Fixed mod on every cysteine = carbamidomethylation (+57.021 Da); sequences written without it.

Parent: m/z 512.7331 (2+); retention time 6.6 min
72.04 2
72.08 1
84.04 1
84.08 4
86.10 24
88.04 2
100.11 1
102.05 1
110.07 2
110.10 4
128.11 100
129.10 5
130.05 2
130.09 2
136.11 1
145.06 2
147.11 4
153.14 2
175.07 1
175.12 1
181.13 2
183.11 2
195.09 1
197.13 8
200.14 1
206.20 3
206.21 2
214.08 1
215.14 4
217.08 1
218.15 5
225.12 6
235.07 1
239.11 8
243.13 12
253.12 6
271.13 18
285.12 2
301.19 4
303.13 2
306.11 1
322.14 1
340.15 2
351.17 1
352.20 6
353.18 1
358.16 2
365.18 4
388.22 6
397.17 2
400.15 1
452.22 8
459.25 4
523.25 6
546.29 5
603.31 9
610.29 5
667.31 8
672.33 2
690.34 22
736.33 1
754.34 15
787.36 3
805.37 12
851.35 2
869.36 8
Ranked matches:
1. (+42.01)-LDSGSASM(+15.99)AK (prob. 0.80)
2. other (prob. 0.20)
Neutral mass: 1023.452 Da
Fragment ions:
147.11,y1
218.15,y2
365.18,y3
452.22,y4
523.25,y5
610.29,y6
667.31,y7
754.34,y8
869.36,y9
271.13,b2
358.16,b3
129.10,y1-H2O
130.09,y1-NH3
200.14,y2-H2O
301.19,y3-CH4SO
388.22,y4-CH4SO
459.25,y5-CH4SO
546.29,y6-CH4SO
603.31,y7-CH4SO
690.34,y8-CH4SO
736.33,y8-H2O
805.37,y9-CH4SO
851.35,y9-H2O
253.12,b2-H2O
340.15,b3-H2O
397.17,b4-H2O
128.11,a1
243.13,a2
145.06,int. SG
235.07,int. SM(+15.99)
303.13,int. SGSA
306.11,int. ASM(+15.99)
84.08,K-NH3 immonium
86.10,L/I immonium
88.04,D immonium

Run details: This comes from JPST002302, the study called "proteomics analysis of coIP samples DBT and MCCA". Sample source (organism): Mus musculus. Recorded for this sample: genotype: wild type; treatment: anti-MCCA antibody pull-down. The protease used was trypsin. These are HCD spectra acquired on Q Exactive.